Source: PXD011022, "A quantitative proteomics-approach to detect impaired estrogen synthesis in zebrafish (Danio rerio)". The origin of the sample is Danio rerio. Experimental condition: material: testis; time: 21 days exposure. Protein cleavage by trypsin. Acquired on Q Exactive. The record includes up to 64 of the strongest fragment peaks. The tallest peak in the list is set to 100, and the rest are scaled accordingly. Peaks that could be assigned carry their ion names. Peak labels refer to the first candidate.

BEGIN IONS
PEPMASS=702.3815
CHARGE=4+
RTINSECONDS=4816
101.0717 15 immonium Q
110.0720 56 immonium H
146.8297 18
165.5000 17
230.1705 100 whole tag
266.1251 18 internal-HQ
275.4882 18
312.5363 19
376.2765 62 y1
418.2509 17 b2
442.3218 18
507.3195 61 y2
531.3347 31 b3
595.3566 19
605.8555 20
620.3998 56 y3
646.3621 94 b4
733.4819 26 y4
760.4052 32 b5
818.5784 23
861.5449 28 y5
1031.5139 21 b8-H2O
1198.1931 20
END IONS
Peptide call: [TMT6plex]-STLDNTSTVQYAANIHQLLMK[TMT6plex]
Confidence in the match: 90%
Next best: none found
PTMs: a TMT 6/10/11-plex tag on the N-terminus and a TMT 6/10/11-plex tag on K21
Explained intensity: 78%
Bonds covered: 9 of 20
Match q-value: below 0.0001
Protein's organism: Danio rerio